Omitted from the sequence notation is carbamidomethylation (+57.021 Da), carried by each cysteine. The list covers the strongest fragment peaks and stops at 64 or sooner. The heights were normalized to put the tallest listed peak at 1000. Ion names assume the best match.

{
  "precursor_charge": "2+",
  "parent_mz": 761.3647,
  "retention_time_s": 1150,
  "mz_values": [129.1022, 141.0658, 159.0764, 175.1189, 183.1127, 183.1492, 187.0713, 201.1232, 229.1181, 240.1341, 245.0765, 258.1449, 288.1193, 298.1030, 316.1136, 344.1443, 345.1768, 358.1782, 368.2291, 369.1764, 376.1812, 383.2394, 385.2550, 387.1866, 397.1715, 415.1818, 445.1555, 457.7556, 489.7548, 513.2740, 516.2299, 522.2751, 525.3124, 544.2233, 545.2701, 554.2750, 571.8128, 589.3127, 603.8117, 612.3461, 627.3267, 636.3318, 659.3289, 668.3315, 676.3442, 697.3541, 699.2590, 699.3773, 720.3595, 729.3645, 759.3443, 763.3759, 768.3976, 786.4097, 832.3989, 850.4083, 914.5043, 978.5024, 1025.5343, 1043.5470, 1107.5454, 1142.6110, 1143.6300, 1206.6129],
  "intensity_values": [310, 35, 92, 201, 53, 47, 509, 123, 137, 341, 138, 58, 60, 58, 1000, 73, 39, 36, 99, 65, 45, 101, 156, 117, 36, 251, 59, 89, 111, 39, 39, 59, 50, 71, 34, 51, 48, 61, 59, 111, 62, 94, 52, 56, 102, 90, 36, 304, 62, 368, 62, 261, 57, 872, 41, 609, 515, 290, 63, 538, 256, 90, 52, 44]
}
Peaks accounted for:
mz,ion
175.1189,y1 +R
385.2550,y3 +PI
589.3127,y5 +GM(ox)
676.3442,y6 +S
763.3759,y7 +S
850.4083,y8 +S
978.5024,y9 +K
489.7548,y9++
1107.5454,y10 +E
554.2750,y10++
1206.6129,y11 +V
603.8117,y11++
668.3315,y12++ +E
187.0713,b2 +AD
316.1136,b3 +E
415.1818,b4 +V
544.2233,b5 +E
759.3443,b7 +KS
368.2291,y3-NH3
525.3124,y5-CH4SO
612.3461,y6-CH4SO
699.3773,y7-CH4SO
786.4097,y8-CH4SO
832.3989,y8-H2O
914.5043,y9-CH4SO
457.7556,y9-CH4SO++
1043.5470,y10-CH4SO
522.2751,y10-CH4SO++
545.2701,y10-H2O++
1142.6110,y11-CH4SO
571.8128,y11-CH4SO++
636.3318,y12-CH4SO++
298.1030,b3-H2O
397.1715,b4-H2O
159.0764,a2
288.1193,a3
387.1866,a4
516.2299,a5
729.3645,precursor-CH4SO++
201.1232,int. EV-CO
229.1181,int. EV
240.1341,int. EK-H2O
245.0765,int. DE
258.1449,int. EK
344.1443,int. DEV
345.1768,int. EKS
358.1782,int. M(ox)PI
Best candidate: ADEVEKSSSGM(ox)PIR
ID confidence: 0.99
Elemental formula: C61H104N18O25S; Precursor error: +0.5 ppm; Backbone bonds with an ion: 10 of 13; From protein: Beta-adducin (ADD2, P35612); Species: Homo sapiens; Observed mass: 1520.715 Da; Order not shown by the fragments: A1-D2, G10-M11, P12-I13

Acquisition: Sample organism: Homo sapiens. Sample details: clinical group: histologically normal; time: adult; material: frontal cortex; extract: basic reversed-phase peptide fractionation; method: basic reversed-phase fractionation, LTQ Orbitrap Elite; fraction: 08. Proteins were subjected to digestion with trypsin. The technique used to fragment the peptides was HCD.